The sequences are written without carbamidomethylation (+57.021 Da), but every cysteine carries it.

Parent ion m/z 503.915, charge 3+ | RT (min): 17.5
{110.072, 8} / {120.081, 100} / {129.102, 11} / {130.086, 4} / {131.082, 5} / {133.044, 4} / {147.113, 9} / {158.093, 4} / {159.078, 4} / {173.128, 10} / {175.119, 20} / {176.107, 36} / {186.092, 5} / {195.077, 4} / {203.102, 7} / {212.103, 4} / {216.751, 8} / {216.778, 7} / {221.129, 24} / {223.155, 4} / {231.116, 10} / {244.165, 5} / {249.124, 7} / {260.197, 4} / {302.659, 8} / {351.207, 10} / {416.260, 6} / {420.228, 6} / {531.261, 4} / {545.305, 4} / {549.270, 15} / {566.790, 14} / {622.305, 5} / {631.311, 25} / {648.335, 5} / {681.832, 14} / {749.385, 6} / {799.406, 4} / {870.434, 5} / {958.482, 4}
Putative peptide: FTEGTSADREIQR
Estimated probability: 99%
Mods: none
Formula: C62H100N20O24
Backbone bonds with an ion: 7 of 12
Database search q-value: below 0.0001
Protein's organism: Echinococcus multilocularis
Measured neutral mass: 1508.723 Da
Ions assigned: 120.081 [imm. F] | 631.311 [y11++] | 221.129 [a2] | 175.119 [y1] | 566.790 [y10++] | 681.832 [y12++] | 351.207 [y5++] | 231.116 [b2-H2O] | 249.124 [b2] | 416.260 [y3] | 622.305 [y11-H2O++] | 131.082 [int GT-CO] | 158.093 [y1-NH3] | 545.305 [y4] | 159.078 [int GT] | 799.406 [y6-NH3]

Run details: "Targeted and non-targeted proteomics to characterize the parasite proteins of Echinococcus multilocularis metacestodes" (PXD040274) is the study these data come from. The material is from Echinococcus multilocularis. Conditions of this sample: material: metacestode vesicle tissue; method: nanoLC C18, Q Exactive, data-dependent label-free. Protease: trypsin. Acquired with HCD fragmentation.